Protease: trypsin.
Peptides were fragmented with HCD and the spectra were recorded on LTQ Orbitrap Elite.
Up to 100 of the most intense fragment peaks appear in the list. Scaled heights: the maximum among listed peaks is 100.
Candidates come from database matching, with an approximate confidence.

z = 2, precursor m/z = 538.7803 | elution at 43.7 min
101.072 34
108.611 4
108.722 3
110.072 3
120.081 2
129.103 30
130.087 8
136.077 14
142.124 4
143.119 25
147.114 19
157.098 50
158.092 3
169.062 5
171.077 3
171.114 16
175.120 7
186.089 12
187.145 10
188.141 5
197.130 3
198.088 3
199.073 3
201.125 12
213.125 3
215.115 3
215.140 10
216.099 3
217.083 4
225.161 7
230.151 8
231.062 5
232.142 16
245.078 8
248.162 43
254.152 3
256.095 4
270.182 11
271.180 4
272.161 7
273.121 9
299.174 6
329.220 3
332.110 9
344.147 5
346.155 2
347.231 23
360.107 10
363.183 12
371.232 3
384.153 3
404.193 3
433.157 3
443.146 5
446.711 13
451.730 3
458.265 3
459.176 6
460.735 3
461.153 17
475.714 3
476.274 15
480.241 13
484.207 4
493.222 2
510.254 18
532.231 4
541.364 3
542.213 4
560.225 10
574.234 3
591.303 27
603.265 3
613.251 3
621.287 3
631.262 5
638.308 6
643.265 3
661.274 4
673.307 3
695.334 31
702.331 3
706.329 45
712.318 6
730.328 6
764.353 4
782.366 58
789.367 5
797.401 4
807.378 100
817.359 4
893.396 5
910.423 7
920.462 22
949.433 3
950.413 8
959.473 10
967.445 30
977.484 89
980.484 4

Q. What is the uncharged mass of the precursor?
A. Subtract 1.00728 from the m/z and multiply the result by 2: 1075.546 Da.

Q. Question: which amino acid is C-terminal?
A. Lysine (K).

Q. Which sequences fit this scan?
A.
#1 VGLTDDEVTK (0.99)

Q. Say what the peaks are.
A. [(147.114, "y1"), (248.162, "y2"), (347.231, "y3"), (476.274, "y4"), (591.303, "y5"), (706.329, "y6"), (807.378, "y7"), (404.193, "y7++"), (920.462, "y8"), (460.735, "y8++"), (977.484, "y9"), (157.098, "b2"), (270.182, "b3"), (371.232, "b4"), (730.328, "b7"), (130.087, "y1-NH3"), (230.151, "y2-H2O"), (329.220, "y3-H2O"), (458.265, "y4-H2O"), (789.367, "y7-H2O"), (451.730, "y8-H2O++"), (959.473, "y9-H2O"), (480.241, "y9-H2O++"), (712.318, "b7-H2O"), (129.103, "a2"), (702.331, "a7"), (143.119, "internal GL-CO"), (171.114, "internal GL"), (187.145, "internal LT-CO"), (197.130, "internal LT-H2O"), (199.073, "internal TD-H2O"), (201.125, "internal VT"), (215.140, "internal LT"), (217.083, "internal TD"), (231.062, "internal DD"), (245.078, "internal DE"), (254.152, "internal GLT-H2O"), (272.161, "internal GLT"), (332.110, "internal TDD"), (344.147, "internal DEV"), (360.107, "internal DDE"), (459.176, "internal DDEV"), (461.153, "internal TDDE")]

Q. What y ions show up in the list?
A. y1, y2, y3, y4, y5, y6, y7, y8 and y9.